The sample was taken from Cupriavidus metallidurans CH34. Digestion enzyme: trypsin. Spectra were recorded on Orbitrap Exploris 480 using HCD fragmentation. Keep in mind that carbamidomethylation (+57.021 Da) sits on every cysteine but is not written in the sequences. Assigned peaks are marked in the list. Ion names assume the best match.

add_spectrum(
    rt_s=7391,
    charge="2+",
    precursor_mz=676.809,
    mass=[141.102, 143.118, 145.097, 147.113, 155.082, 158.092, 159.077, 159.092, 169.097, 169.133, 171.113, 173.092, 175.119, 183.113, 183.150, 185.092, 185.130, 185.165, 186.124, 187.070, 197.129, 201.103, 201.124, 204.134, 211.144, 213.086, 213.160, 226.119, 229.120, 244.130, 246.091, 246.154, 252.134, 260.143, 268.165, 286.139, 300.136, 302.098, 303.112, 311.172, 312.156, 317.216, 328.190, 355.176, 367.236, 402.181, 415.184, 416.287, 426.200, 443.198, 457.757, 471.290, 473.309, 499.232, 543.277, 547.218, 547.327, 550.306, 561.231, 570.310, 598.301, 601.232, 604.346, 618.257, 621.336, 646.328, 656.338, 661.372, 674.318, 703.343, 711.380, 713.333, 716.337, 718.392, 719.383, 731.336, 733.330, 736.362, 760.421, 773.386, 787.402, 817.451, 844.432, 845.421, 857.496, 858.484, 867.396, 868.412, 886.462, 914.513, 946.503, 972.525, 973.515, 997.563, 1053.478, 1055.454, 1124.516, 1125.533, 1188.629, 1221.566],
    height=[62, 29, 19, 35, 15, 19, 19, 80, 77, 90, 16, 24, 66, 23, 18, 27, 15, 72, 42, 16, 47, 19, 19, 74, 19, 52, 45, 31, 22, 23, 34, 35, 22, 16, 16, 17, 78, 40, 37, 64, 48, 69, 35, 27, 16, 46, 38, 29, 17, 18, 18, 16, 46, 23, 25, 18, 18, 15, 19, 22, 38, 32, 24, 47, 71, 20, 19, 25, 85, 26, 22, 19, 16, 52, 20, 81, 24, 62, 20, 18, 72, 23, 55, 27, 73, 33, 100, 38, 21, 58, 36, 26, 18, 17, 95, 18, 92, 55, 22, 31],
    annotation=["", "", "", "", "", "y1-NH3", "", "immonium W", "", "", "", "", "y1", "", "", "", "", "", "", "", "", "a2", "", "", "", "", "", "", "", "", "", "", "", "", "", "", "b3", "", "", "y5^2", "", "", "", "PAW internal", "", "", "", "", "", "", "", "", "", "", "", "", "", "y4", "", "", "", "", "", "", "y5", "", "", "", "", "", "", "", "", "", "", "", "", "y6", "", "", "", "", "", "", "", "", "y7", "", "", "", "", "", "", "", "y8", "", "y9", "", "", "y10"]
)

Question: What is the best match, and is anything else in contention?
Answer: MPAWMDAFVER [high, 99%]

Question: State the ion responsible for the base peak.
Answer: Peak m/z 867.396 -> y7: the last 7 residues (MDAFVER), charge 1+.

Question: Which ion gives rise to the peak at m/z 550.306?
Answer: m/z 550.306 is y4: the last 4 residues (FVER), charge 1+.

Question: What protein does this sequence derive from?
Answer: Dehydrogenase/oxygenase subunit (Flavoprotein) (Rmet_3319, Q1LI35), residues 110 to 120.

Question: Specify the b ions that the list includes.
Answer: b3.